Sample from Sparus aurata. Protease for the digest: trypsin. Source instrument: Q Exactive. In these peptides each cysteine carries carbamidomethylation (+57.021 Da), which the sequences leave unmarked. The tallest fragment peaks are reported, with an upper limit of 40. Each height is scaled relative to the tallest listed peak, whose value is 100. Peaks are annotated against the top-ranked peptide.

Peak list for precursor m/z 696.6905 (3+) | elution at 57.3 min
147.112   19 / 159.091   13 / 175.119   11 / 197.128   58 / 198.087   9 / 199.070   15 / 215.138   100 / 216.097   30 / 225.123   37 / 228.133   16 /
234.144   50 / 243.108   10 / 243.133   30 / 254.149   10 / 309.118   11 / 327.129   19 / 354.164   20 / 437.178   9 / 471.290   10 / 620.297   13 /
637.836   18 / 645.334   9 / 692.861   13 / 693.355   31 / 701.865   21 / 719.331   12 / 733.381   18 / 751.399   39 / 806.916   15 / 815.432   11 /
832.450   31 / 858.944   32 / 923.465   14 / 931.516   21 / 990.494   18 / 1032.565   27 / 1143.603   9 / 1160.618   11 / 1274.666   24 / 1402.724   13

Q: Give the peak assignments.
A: 147.112 [y1+ +K]; 234.144 [y2+ +S]; 620.297 [y5+ +RDD]; 733.381 [y6+ +L]; 832.450 [y7+ +V]; 931.516 [y8+ +V]; 1032.565 [y9+ +T]; 1160.618 [y10+ +Q]; 1274.666 [y11+ +N]; 637.836 [y11++]; 1402.724 [y12+ +Q]; 701.865 [y12++]; 751.399 [y13++ +V]; 815.432 [y14++ +Q]; 858.944 [y15++ +S]; 923.465 [y16++ +E]; 243.133 [b2+ +EL]; 1143.603 [y10-NH3+]; 692.861 [y12-H2O++]; 693.355 [y12-NH3++]; 806.916 [y14-NH3++]; 225.123 [b2-H2O+]; 354.164 [b3-H2O+]; 215.138 [a2+]; 198.087 [int(SQ-H2O)]; 216.097 [int(SQ)]; 228.133 [int(QV)]; 243.108 [int(QN)]

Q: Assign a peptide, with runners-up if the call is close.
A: ELESQVQNQTVVLRDDSK
Estimated confidence: 99%
Not ruled out: n/a